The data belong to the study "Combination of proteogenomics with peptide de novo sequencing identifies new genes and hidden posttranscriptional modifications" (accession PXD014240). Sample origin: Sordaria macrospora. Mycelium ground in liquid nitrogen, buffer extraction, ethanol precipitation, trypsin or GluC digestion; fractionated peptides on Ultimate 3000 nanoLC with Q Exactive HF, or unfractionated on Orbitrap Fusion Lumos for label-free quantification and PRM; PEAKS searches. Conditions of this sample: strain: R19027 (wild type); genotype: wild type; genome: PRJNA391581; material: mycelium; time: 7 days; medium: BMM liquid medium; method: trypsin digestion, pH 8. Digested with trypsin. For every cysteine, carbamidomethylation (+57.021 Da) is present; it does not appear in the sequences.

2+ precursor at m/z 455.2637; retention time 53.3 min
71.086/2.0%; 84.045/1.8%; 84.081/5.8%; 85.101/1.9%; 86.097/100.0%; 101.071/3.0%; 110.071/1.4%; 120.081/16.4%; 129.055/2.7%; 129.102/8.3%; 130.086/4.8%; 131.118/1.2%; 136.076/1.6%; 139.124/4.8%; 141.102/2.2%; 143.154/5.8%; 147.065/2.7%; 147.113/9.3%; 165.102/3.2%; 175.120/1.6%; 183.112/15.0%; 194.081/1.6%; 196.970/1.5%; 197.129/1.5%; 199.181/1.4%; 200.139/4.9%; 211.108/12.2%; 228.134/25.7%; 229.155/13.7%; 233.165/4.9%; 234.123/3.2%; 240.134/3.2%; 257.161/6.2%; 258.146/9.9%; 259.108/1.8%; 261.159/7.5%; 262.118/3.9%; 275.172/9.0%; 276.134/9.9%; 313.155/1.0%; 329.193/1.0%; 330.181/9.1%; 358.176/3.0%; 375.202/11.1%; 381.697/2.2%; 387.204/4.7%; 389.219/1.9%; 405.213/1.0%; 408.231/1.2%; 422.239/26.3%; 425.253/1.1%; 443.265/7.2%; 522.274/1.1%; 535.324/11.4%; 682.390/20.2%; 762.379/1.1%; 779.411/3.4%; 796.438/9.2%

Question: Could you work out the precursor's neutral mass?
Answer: Neutral mass: 908.513 Da; formula: (m/z − 1.00728) × 2.

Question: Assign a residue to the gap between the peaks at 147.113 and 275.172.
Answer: That is a gap of 128.059, so it matches glutamine (Q) (residue mass 128.059).

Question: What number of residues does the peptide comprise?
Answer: Residue count: 7.

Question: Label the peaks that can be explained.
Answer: imm. Q-NH3 (84.05), imm. K-NH3 (84.08), imm. L/I (86.10), imm. Q (101.07), imm. F (120.08), y1-H2O+ (129.10), y1-NH3+ (130.09), y1+ (147.11), a2+ (200.14), b2-NH3+ (211.11), b2+ (228.13), internal-FL-CO (233.17), internal-NF-CO (234.12), y2-H2O+ (257.16), y2-NH3+ (258.15), internal-FL (261.16), internal-NF (262.12), y2+ (275.17), internal-FQ (276.13), b3-NH3+ (358.18), b3+ (375.20), internal-LFQ (389.22), y3-NH3+ (405.21), internal-FLF (408.23), y3+ (422.24), internal-NFLF (522.27), y4+ (535.32), y5+ (682.39), y6-NH3+ (779.41), y6+ (796.44)

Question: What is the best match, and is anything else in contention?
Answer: LNFLFQK (firm)

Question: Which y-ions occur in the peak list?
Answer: y1, y2, y3, y4, y5 and y6.

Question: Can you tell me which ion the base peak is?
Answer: Peak at m/z 86.097, assigned imm. L/I: the immonium ion of leucine or isoleucine.

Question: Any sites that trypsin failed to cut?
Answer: No missed cleavages.

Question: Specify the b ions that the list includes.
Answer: b2 and b3.